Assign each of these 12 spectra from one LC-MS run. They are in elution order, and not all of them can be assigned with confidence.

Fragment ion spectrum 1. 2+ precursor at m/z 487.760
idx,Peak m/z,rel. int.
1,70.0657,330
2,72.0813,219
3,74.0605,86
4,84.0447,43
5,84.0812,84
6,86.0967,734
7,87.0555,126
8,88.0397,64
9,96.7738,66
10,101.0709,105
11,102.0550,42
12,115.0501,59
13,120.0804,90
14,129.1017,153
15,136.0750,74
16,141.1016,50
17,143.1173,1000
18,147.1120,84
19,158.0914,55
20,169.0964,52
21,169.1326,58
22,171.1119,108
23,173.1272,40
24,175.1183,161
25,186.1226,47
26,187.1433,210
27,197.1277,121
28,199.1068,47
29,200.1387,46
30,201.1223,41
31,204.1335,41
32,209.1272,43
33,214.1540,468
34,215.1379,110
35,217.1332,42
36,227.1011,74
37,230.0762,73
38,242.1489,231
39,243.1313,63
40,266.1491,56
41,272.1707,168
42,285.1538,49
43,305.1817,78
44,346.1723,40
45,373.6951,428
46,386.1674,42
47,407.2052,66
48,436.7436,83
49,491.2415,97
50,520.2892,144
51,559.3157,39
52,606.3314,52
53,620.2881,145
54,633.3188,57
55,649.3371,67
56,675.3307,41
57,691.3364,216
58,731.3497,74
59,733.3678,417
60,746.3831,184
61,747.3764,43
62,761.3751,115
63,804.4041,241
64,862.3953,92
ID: [Carbamidomethyl]-LALEADSAK
Estimated confidence: 0.85
Close rivals: n/a
Mods: carbamidomethylation on the N-terminus; Share of listed intensity explained: 50%; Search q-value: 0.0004; Stretches of unproven order: A5-D6, S7-A8
Marked peaks: 84.0447 immonium E-H2O, 84.0812 immonium K-NH3, 86.0967 immonium L/I, 88.0397 immonium D, 102.0550 immonium E, 129.1017 y1-H2O, 143.1173 a1, 147.1120 y1, 171.1119 b1, 200.1387 y2-H2O, 201.1223 y2-NH3, 214.1540 a2, 215.1379 int LE-CO, 242.1489 b2, 243.1313 int LE, 305.1817 y3, 491.2415 y5, 620.2881 y6, 733.3678 y7, 804.4041 y8

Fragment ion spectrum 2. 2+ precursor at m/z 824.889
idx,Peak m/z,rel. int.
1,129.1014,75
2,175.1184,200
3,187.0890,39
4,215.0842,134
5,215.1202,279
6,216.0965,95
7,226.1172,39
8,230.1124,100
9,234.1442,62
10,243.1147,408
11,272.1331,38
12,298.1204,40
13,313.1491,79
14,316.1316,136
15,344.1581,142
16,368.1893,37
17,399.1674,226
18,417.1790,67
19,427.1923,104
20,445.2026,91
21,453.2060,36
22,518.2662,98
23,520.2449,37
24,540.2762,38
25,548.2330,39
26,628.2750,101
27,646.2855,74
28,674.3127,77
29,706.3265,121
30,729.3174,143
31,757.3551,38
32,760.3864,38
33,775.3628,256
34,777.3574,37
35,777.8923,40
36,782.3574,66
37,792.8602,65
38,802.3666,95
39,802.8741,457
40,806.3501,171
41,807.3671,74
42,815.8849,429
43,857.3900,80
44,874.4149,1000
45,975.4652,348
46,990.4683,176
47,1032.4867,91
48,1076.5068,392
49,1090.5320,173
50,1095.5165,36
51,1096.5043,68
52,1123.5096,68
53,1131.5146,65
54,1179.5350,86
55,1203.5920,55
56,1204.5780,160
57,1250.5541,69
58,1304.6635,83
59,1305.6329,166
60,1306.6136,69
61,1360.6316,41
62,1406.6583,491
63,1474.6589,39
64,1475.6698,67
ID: no reliable match

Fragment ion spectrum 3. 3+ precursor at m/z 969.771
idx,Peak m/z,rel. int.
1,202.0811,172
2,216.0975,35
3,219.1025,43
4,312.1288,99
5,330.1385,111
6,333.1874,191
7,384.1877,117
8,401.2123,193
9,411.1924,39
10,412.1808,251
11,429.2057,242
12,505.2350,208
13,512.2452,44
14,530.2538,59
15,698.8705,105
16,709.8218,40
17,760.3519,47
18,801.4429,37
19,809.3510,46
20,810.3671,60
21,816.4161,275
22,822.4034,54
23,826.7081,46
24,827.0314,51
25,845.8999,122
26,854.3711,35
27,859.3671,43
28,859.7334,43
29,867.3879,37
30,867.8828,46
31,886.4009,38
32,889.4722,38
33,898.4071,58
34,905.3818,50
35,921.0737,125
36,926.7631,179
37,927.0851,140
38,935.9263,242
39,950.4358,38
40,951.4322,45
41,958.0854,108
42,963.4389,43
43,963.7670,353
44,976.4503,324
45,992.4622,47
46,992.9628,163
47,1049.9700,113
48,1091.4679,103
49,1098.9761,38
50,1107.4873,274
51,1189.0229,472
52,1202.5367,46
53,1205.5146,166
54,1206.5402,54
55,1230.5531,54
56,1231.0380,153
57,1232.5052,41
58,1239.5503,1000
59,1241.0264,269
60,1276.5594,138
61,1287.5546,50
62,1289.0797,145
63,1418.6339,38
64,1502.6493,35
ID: GASNVTYDDIHNTGK[Carboxymethyl]ANDC[Carbamidomethyl]PTIGDSAR
Estimated confidence: 0.40
Close rivals: n/a
Marked peaks: 202.0811 int SN, 216.0975 b3, 312.1288 b4-H2O, 330.1385 b4, 333.1874 y3, 401.2123 a5, 411.1924 b5-H2O, 412.1808 b5-NH3, 429.2057 b5, 505.2350 y5, 512.2452 b6-H2O, 530.2538 b6, 760.3519 y14^2, 816.4161 y8, 859.3671 y16-NH3^2, 867.8828 y16^2, 963.7670 precursor-H2O^3, 976.4503 y9, 992.9628 y18^2, 1091.4679 y10, 1098.9761 y20-H2O^2, 1205.5146 y11, 1230.5531 b23^2, 1231.0380 y22-H2O^2, 1276.5594 y12, 1287.5546 b12, 1502.6493 y14-NH3

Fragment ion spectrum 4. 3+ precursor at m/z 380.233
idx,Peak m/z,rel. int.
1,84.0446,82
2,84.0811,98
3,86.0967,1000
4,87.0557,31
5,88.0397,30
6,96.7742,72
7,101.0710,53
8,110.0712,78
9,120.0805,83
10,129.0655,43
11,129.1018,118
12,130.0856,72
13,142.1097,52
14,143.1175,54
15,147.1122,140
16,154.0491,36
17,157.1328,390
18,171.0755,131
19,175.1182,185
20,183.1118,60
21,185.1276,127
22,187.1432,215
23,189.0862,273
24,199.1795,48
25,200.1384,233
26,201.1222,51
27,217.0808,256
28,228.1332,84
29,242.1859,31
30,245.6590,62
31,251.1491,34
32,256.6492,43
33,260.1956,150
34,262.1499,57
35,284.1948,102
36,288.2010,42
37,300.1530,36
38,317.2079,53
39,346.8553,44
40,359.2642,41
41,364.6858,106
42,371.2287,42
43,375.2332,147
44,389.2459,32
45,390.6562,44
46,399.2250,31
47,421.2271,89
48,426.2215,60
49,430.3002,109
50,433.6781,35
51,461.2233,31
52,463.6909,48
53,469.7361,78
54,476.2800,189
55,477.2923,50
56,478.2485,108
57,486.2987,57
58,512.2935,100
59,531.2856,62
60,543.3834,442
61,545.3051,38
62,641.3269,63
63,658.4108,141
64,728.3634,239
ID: ILHTPVTSLR as its M+2 isotope
Estimated confidence: 0.75
Close rivals: n/a
Marked peaks: 86.0967 immonium L/I, 110.0712 immonium H, 175.1182 y1, 199.1795 a2, 288.2010 y2, 375.2332 y3, 476.2800 y4, 512.2935 y9^2

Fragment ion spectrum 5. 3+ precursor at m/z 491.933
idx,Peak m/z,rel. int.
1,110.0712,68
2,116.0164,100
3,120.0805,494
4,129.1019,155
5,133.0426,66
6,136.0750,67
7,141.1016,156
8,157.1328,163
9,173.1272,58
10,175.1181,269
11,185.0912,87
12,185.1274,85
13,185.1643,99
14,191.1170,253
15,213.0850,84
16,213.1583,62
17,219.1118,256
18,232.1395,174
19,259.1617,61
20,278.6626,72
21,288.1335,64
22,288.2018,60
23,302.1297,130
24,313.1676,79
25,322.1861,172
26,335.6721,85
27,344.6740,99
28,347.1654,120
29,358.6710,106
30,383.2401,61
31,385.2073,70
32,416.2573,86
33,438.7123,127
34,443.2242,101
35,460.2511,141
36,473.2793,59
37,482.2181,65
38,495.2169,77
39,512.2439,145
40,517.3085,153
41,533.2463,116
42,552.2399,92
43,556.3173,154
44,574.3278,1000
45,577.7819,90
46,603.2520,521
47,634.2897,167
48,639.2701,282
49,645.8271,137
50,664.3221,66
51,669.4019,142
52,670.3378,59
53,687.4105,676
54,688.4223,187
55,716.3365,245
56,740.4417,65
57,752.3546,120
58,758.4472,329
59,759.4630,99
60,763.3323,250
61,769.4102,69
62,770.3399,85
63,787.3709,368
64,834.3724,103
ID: KE[Carbamidomethyl]QC[Carbamidomethyl]LALGTQLR
Estimated confidence: 0.50
Close rivals: K[Carbamidomethyl]EQC[Carbamidomethyl]LALGTQLR, 0.15; [Carbamidomethyl]-KEQC[Carbamidomethyl]LALGTQLR, 0.10
Same sequence; the site is what is uncertain.
Marked peaks, taking the likeliest candidate: 133.0426 immonium C(cam), 157.1328 int LA-CO, 175.1181 y1, 185.1274 int LA, 278.6626 y5-H2O^2, 288.2018 y2, 302.1297 b4^2, 358.6710 b5^2, 416.2573 y3, 443.2242 b3, 517.3085 y4, 556.3173 y5-H2O, 574.3278 y5, 603.2520 b4, 669.4019 y6-H2O, 687.4105 y6, 716.3365 b5, 740.4417 y7-H2O, 758.4472 y7, 770.3399 b6-NH3, 787.3709 b6

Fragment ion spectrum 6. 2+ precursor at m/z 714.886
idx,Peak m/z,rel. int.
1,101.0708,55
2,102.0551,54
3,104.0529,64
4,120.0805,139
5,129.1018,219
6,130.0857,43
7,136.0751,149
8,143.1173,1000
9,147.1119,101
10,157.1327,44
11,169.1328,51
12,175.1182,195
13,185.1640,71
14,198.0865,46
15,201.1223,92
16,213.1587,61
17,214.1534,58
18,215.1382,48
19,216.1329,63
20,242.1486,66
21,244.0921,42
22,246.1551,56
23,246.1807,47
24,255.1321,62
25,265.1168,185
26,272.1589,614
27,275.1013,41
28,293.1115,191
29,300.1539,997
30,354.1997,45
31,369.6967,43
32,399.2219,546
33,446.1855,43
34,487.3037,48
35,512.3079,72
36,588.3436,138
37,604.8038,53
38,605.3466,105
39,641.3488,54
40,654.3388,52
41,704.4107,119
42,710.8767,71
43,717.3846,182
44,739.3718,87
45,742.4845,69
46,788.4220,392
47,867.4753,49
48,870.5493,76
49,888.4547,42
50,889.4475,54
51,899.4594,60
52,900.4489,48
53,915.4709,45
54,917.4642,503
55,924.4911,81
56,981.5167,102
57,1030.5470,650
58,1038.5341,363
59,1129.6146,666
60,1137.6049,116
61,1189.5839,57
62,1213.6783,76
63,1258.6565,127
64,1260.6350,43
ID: [Carbamidomethyl]-LEVLEAETQLAR
Estimated confidence: 0.85
Close rivals: n/a
Mods: carbamidomethylation on the N-terminus; Share of listed intensity explained: 65%; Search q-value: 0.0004; Stretches of unproven order: T8-L10
Marked peaks: 101.0708 immonium Q, 102.0551 immonium E, 143.1173 a1, 175.1182 y1, 185.1640 int VL-CO, 213.1587 int VL, 214.1534 int QL-CO, 242.1486 int QL, 246.1551 y2, 272.1589 a2, 300.1539 b2, 399.2219 b3, 512.3079 b4, 588.3436 y5, 641.3488 b5, 717.3846 y6, 788.4220 y7, 899.4594 y8-H2O, 917.4642 y8, 1030.5470 y9, 1129.6146 y10, 1258.6565 y11

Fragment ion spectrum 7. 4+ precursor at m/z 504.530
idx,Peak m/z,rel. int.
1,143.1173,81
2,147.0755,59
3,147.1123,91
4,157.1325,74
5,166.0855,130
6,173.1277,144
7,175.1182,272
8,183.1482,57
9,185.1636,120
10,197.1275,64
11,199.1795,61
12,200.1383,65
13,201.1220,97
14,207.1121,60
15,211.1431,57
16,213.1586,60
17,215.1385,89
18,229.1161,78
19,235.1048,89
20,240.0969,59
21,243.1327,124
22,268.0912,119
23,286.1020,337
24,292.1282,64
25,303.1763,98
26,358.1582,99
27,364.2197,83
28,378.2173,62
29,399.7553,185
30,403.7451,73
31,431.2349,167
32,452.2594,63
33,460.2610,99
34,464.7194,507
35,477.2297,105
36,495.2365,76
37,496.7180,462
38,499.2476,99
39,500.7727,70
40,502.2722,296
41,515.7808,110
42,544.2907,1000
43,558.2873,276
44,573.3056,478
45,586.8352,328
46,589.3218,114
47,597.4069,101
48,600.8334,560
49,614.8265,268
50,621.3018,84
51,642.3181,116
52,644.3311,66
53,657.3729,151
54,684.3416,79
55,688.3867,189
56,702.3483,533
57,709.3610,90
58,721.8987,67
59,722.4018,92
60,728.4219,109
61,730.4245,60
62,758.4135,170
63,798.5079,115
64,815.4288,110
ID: PGRPHPLFQGLIEAAQQR
Estimated confidence: 0.99
Close rivals: n/a
Mods: none; Share of listed intensity explained: 40%; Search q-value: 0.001; Stretches of unproven order: P1-L7, F8-Q9
Marked peaks: 175.1182 y1, 303.1763 y2, 378.2173 b7^2, 431.2349 y3, 502.2722 y4, 515.7808 b9^2, 544.2907 b10^2, 573.3056 y5, 600.8334 b11^2, 657.3729 b12^2, 684.3416 y6-H2O, 702.3483 y6, 721.8987 b13^2, 722.4018 b13^2 13C, 815.4288 y7

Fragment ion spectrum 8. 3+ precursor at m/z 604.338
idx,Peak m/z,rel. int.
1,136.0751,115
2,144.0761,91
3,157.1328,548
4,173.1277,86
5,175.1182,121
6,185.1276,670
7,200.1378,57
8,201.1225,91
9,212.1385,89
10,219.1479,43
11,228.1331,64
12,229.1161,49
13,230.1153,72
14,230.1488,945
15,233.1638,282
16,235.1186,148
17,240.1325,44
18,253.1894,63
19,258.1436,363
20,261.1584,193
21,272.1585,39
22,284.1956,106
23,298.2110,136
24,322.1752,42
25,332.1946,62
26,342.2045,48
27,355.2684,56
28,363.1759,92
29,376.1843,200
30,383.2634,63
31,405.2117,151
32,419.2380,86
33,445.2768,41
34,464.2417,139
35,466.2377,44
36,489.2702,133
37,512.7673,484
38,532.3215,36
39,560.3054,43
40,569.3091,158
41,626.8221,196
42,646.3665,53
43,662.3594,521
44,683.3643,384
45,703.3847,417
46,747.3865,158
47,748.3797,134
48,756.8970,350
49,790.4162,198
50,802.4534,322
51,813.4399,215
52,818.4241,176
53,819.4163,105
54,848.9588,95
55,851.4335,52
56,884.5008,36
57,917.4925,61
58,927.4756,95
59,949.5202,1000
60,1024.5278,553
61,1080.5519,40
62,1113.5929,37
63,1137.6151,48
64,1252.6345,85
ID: LALFIDLPHQPVYQR as its M+1 isotope
Estimated confidence: 0.99
Close rivals: n/a
Mods: none; Share of listed intensity explained: 57%; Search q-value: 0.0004; Stretches of unproven order: P11-V12, Y13-Q14
Marked peaks: 136.0751 immonium Y, 157.1328 a2, 175.1182 y1, 185.1276 b2, 201.1225 int ID-CO, 229.1161 int ID, 233.1638 int LF-CO, 235.1186 int PH, 261.1584 int LF, 298.2110 b3, 332.1946 int ALF, 363.1759 int PHQ, 376.1843 int FID, 445.2768 b4, 464.2417 y7^2, 466.2377 y3, 489.2702 int LFID, 512.7673 y8^2, 569.3091 y9^2, 626.8221 y10^2, 662.3594 y5, 683.3643 y11^2, 748.3797 y12-NH3^2, 756.8970 y12^2, 790.4162 y6, 813.4399 y13^2, 848.9588 y14^2, 927.4756 y7, 1024.5278 y8, 1137.6151 y9, 1252.6345 y10

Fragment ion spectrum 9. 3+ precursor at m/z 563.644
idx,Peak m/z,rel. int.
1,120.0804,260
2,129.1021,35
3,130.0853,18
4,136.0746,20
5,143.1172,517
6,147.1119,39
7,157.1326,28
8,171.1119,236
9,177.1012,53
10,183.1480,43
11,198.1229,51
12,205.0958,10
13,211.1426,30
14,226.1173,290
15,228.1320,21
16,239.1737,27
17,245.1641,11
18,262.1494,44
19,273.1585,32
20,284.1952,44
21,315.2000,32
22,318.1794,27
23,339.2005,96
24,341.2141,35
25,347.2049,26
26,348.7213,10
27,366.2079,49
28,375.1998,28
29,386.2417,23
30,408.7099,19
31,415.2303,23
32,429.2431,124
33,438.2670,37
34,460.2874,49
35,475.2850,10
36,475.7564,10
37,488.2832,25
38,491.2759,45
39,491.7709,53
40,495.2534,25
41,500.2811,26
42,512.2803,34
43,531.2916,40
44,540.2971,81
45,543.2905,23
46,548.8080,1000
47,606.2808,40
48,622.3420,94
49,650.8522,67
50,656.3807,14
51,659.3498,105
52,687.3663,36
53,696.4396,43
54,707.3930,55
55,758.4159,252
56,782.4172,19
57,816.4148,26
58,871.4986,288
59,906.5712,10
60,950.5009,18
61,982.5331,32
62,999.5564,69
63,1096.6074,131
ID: no reliable match

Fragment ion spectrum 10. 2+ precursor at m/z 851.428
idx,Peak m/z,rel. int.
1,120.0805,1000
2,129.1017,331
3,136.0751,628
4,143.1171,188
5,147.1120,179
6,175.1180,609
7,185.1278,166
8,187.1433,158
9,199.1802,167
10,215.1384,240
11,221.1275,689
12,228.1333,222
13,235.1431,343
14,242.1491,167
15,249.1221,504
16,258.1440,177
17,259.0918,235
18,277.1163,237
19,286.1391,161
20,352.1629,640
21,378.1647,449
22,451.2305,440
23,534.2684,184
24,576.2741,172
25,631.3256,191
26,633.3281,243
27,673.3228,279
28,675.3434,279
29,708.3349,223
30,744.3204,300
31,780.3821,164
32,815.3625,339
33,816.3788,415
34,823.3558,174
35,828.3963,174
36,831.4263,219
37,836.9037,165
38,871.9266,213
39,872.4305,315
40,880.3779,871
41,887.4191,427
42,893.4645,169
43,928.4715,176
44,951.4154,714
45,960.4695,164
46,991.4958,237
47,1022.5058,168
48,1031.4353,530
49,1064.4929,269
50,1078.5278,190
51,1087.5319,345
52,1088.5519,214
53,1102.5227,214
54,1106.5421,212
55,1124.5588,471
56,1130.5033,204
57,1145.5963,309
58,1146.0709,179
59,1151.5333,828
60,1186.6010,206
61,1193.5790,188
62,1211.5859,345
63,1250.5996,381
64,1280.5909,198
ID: GFFVVSLAGDSALM[Oxidation]DR as its M+1 isotope
Estimated confidence: 0.90
Close rivals: n/a
Mods: oxidation on M14; Share of listed intensity explained: 40%; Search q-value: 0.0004; Stretches of unproven order: G1-F3, S11-D15
Marked peaks: 120.0805 immonium F, 175.1180 y1, 242.1491 int LAG, 352.1629 b3, 451.2305 b4, 576.2741 y11^2, 675.3434 y13^2, 708.3349 y6, 816.3788 y8-CH4SO, 823.3558 y7, 880.3779 y8, 887.4191 y9-CH4SO, 951.4154 y9, 1064.4929 y10, 1087.5319 y11-CH4SO, 1151.5333 y11, 1186.6010 y12-CH4SO, 1250.5996 y12

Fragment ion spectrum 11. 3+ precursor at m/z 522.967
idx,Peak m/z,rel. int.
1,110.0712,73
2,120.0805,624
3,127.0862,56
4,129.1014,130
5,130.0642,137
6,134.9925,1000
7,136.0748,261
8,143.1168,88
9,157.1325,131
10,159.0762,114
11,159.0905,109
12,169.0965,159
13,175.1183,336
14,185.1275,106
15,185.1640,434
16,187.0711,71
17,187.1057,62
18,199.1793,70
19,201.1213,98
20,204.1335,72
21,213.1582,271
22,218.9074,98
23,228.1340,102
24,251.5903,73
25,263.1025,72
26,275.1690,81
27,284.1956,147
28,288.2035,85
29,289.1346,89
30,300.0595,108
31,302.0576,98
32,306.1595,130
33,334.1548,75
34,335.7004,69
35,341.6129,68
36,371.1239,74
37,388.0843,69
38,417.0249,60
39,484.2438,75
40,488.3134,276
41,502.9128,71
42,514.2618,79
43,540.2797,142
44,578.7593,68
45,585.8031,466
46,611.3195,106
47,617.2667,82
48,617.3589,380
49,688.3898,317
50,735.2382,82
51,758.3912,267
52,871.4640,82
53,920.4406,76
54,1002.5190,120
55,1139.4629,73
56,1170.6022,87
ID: no reliable match

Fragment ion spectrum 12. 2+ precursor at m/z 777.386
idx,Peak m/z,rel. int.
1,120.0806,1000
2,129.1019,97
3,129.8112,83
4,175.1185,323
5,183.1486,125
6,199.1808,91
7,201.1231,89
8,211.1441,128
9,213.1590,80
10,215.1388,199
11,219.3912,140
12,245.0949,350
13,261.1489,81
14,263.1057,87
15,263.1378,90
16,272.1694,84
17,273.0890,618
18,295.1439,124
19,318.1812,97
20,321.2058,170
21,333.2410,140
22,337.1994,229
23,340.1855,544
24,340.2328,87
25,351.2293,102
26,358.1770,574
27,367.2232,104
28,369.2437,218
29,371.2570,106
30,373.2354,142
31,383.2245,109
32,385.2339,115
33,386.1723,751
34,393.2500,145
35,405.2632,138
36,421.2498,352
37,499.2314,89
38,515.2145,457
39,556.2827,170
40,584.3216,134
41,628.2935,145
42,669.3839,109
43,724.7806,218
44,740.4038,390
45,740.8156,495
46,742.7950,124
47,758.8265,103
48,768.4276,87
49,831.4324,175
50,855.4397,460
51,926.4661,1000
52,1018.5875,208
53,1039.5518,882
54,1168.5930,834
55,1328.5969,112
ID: [Formyl]-M[Oxidation]PLEIADALSFFR
Estimated confidence: 0.70
Close rivals: [Formyl]-MP[Oxidation]LEIADALSFFR, 0.15
Same sequence; the site is what is uncertain.
Marked peaks, taking the likeliest candidate: 120.0806 immonium F, 175.1185 y1, 183.1486 int PL-CO, 201.1231 int LS, 211.1441 int PL, 245.0949 a2, 273.0890 b2, 295.1439 int FF, 340.1855 int PLE, 358.1770 a3, 386.1723 b3, 515.2145 b4, 556.2827 y4, 628.2935 b5, 740.4038 y6, 855.4397 y7, 926.4661 y8, 1039.5518 y9, 1168.5930 y10

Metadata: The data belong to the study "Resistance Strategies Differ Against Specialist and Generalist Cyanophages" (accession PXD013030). The study examines how naturally resistant marine Synechococcus cyanobacteria resist infection by specialist and generalist cyanophages, and whether resistance acts outside the cell (blocking entry) or inside it (arrest during infection). Proteomics was run on cyanobacterial cultures infected with cyanophages, plus an uninfected culture. Recorded for this sample: organism: Synechococcus; treatment: cyanophage infection. Proteins were proteolysed with trypsin. Mass spectrometer Q Exactive, fragmentation HCD.